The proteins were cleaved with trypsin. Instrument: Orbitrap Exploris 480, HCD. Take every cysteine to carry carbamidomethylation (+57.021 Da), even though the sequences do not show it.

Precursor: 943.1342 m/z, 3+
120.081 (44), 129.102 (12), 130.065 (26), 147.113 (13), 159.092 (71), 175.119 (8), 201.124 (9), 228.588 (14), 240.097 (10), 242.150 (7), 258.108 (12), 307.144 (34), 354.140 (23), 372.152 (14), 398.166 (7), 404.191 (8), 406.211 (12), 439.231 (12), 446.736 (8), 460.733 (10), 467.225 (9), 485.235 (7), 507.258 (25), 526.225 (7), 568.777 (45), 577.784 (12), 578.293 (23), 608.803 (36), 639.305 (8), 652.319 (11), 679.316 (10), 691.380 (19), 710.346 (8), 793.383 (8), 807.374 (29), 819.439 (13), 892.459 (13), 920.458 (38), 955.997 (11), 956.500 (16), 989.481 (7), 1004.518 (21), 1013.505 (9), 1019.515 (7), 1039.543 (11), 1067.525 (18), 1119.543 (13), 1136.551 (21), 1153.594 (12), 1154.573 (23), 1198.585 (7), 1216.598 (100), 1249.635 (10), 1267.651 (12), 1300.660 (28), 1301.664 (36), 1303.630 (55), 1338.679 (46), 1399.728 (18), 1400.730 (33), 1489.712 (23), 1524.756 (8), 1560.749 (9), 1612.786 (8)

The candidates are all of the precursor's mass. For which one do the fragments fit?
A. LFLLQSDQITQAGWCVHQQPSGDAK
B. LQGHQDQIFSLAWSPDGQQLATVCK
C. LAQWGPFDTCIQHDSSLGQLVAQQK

Candidate B: LQGHQDQIFSLAWSPDGQQLATVCK. The b and y ions that match come to 1 for A, 26 for B and 2 for C.

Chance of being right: 99%
Labelled peaks: 147.113 (y1); 307.144 (y2); 406.211 (y3); 507.258 (y4); 578.293 (y5); 691.380 (y6); 819.439 (y7); 1004.518 (y9); 1119.543 (y10); 1216.598 (y11); 608.803 (y11++); 1303.630 (y12); 652.319 (y12++); 1489.712 (y13); 1560.749 (y14); 242.150 (b2); 679.316 (b6); 807.374 (b7); 404.191 (b7++); 920.458 (b8); 460.733 (b8++); 1067.525 (b9); 577.784 (b10++); 1267.651 (b11); 1338.679 (b12); 1524.756 (b13); 129.102 (y1-H2O); 1198.585 (y11-H2O); 1136.551 (b10-H2O); 568.777 (b10-H2O++); 1249.635 (b11-H2O); 892.459 (a8); 201.124 (internal-SL); 372.152 (internal-QDQ); 398.166 (internal-PDGQ); 485.235 (internal-QDQI); 526.225 (internal-PDGQQ); 639.305 (internal-PDGQQL); 120.081 (immonium F); 159.092 (immonium W)